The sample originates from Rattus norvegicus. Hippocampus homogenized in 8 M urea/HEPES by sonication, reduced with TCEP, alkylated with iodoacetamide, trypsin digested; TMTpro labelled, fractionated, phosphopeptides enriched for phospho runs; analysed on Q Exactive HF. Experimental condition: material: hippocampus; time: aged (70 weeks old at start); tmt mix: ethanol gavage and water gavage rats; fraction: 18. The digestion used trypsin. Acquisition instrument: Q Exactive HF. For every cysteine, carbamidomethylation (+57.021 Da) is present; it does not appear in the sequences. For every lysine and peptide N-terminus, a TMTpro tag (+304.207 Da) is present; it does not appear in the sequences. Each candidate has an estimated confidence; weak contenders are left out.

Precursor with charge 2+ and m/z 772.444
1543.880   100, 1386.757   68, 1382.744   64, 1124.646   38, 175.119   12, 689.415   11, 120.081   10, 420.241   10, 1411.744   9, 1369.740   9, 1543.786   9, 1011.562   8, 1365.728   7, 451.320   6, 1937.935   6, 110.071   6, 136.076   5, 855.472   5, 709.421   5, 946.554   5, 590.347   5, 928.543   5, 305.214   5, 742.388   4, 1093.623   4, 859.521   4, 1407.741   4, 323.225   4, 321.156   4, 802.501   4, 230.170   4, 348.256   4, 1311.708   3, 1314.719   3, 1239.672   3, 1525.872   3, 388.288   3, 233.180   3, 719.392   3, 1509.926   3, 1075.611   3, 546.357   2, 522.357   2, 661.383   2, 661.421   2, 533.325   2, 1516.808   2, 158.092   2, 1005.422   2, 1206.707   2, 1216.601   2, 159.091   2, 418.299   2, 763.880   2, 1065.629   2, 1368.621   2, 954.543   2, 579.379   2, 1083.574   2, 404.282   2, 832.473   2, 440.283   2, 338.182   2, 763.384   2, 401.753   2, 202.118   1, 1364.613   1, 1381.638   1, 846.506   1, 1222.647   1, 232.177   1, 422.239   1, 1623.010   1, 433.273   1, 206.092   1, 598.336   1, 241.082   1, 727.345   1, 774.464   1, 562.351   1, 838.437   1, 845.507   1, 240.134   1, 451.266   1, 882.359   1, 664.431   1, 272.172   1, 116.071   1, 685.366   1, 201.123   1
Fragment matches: Imm-F 120.081, Imm-Y 136.076, y1-NH3 158.092, y1 175.119, whole tag 305.214, y2-NH3 321.156, y2 338.182, b1 420.241, y3 451.266, b2 533.325, a3 562.351, b3 590.347, y4 598.336, a4 661.421, y5 685.366, b4 689.415, y6 742.388, b5 802.501, y7 855.472, b6 859.521, b7-H2O 928.543, b7 946.554, y8 954.543, y9 1011.562, a8 1065.629, b8-H2O 1075.611, b8 1093.623, y10 1124.646, b9 1206.707, p 1543.880
First choice: DLGVLGSFIYR
Chance of being right: 0.99
Mods: only the fixed ones; Calculated mass: 1542.8731 Da; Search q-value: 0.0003; Source protein: Vacuolar protein sorting-associated protein 33A (Vps33a, Q63615); Taxon: Rattus norvegicus